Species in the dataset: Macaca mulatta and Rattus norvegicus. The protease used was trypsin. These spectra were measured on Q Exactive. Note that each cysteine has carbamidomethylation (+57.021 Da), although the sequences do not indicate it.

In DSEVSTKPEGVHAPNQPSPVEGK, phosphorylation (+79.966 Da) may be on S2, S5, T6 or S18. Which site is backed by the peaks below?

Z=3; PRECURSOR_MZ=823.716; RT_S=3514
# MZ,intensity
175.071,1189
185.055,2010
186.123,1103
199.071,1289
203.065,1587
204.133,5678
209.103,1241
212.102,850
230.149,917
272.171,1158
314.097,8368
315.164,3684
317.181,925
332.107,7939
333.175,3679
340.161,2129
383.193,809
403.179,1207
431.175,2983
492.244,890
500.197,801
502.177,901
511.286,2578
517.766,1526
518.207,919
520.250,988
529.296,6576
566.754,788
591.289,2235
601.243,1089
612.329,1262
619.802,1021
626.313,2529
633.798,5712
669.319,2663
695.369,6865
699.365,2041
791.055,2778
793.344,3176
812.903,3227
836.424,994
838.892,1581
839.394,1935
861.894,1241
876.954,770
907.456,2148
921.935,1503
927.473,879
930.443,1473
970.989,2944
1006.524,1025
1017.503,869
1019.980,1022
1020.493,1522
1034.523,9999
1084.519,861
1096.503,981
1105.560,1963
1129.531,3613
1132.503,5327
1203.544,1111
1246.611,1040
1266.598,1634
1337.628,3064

Evidence: b12^2 at 633.798, b11 at 1129.531 and y10 at 1132.503. Fits S18. Does not fit T6. Ion(s) b12^2 at 633.798, b11 at 1129.531 and y10 at 1132.503: match for S18, no match for S5. Ion evidence (b3 at 332.107, b12^2 at 633.798 and y10 at 1132.503) fits S18, not S2. Site assignment: S18 (DSEVSTKPEGVHAPNQPS(ph)PVEGK).

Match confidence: near certain, 99%
Assigned peaks:
175.071,a2
185.055,b2-18
186.123,y2-18
203.065,b2
204.133,y2
209.103,internal-HA
212.102,internal-PN
230.149,internal-TK
314.097,b3-18
315.164,y3-18
317.181,internal-STK
332.107,b3
333.175,y3
340.161,internal-PNQ
383.193,internal-PEGV
403.179,a4
431.175,b4
500.197,b5-18
511.286,y5-18
517.766,y10-98^2
518.207,b5
520.250,internal-PEGVH
529.296,y5
566.754,y10^2
591.289,internal-PEGVHA
601.243,b6-18
633.798,b12^2
669.319,b13^2
695.369,y7-98
791.055,precursor-98^3
793.344,y7
812.903,y16-98^2
838.892,b16^2
839.394,b16^2 M+1
861.894,y16^2
876.954,y17-98^2
921.935,b18-98^2
927.473,y18-98^2
970.989,y19-98^2
1019.980,y19^2
1034.523,y10-98
1084.519,b21-98^2
1105.560,y11-98
1129.531,b11
1132.503,y10
1203.544,y11
1266.598,b12
1337.628,b13